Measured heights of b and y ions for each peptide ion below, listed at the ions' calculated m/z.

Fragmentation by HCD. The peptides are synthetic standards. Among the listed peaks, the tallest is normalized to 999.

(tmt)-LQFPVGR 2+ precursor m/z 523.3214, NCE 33
175.119	430	y1
232.140	110	y2
343.254	559	b1
428.262	220	y4
471.313	529	b2
575.330	200	y5
618.381	999	b3
703.389	310	y6
715.434	50	b4
814.502	350	b5
871.524	270	b6

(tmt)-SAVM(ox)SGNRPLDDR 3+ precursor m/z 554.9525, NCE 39
175.119	450	y1
290.146	999	y2
308.158	30	y5^2+
317.202	40	b1
386.209	10	y6^2+
388.239	110	b2
405.173	20	y3
471.741	60	y8^2+
487.308	150	b3
515.257	30	y9^2+
518.257	20	y4
524.774	30	b8^2+
615.310	140	y5
634.343	30	b4
687.356	140	b11^2+
721.375	90	b5
744.869	30	b12^2+

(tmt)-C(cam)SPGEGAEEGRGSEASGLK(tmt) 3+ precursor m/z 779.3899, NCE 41
376.276	729	y1
390.201	999	b1
477.233	619	b2
489.360	130	y2
546.381	330	y3
595.838	410	y10^2+
631.307	200	b4
633.413	360	y4
660.359	160	y11^2+
680.312	100	b11^2+
704.450	350	y5
760.350	320	b5
788.910	220	y14^2+
816.860	60	b14^2+
817.371	350	b6
881.942	100	y16^2+
888.408	220	b7
920.525	110	y7
924.405	70	b17^2+
930.468	220	y17^2+
973.984	210	y18^2+
977.547	250	y8
1017.451	200	b8
1146.494	110	b9

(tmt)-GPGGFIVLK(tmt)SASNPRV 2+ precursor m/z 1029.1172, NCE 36
287.192	999	b1
371.240	559	y3
384.244	64	b2
441.266	204	b3
485.283	97	y4
498.287	311	b4
544.325	43	y8^2+
572.315	183	y5
600.867	75	y9^2+
643.352	161	y6
645.356	569	b5
650.401	97	y10^2+
664.429	150	b9^2+
706.943	64	y11^2+
707.945	150	b10^2+
730.384	333	y7
743.463	140	b11^2+
758.440	526	b6
780.477	64	y12^2+
786.979	183	b12^2+
808.988	64	y13^2+
844.001	601	b13^2+
857.508	473	b7
886.025	666	y15^2+
892.527	54	b14^2+
970.592	634	b8
1087.642	226	y8
1200.726	365	y9
1299.795	408	y10
1327.850	183	b9
1412.879	204	y11
1414.882	75	b10
1559.947	64	y12
1616.969	97	y13
1673.990	64	y14
1686.994	75	b13
1771.043	226	y15

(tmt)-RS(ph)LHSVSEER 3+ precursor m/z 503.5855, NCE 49
175.119	999	y1
193.639	330	b1^2+
277.138	80	b2^2+
304.162	649	y2
386.271	80	b1
422.201	40	y7^2+
433.204	50	y3
520.236	280	y4
619.305	210	y5
706.337	330	y6
843.396	80	y7
956.480	30	y8